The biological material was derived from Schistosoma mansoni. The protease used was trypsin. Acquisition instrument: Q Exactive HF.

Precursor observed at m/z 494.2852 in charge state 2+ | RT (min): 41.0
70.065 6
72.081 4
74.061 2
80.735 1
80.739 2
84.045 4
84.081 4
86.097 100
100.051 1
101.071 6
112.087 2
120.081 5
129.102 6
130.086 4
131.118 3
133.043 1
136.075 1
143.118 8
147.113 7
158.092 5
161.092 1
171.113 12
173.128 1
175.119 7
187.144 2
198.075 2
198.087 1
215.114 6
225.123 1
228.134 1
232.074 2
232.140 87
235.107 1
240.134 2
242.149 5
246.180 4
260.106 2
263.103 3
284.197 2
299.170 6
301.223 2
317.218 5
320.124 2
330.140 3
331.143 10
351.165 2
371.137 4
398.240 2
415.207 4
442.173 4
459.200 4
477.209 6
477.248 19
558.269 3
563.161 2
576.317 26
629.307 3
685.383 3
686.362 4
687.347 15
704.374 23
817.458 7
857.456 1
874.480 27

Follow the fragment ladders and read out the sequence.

Charge 2+ and m/z 494.2852 put the neutral mass of the precursor at 986.556 Da.

y ions: C-terminus first, starting mass water plus a proton (19.018):
y1 147.113: +128.095 = K
y2 246.180: +99.067 = V
y3 317.218: +71.038 = A
y4 477.248: +160.030 = C(+57.02)
y5 576.317: +99.069 = V
y6 704.374: +128.057 = Q
y7 817.458: +113.084 = L/I
y8 874.480: +57.022 = G
Gap between the last y ion and the whole peptide (MH+): 113.08 = L/I

Reading the b ions from the N-terminus, with a proton (1.007) as the start:
b2 171.113: +170.106 = a gap consistent with A + V, or G + L/I
b3 284.197: +113.084 = L/I

Result: LGLQVC[+57.0215]AVK, 986.558 Da (calculated). Caveat: nothing in these steps tells L from I.

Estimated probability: 99%
Fragment matches:
72.081,imm V
84.045,imm Q-NH3
84.081,imm K-NH3
86.097,imm L/I
101.071,imm Q
129.102,y1-H2O
130.086,y1-NH3
133.043,imm C(cam)
143.118,a2
147.113,y1
171.113,b2
228.134,internal QV
232.074,internal C[+57.0215]A
242.149,internal LQ
246.180,y2
260.106,internal VC[+57.0215]
284.197,b3
299.170,internal GLQ
317.218,y3
331.143,internal VC[+57.0215]A
398.240,internal GLQV
459.200,internal QVC[+57.0215]A
477.248,y4
576.317,y5
687.347,y6-NH3
704.374,y6
817.458,y7
857.456,y8-NH3
874.480,y8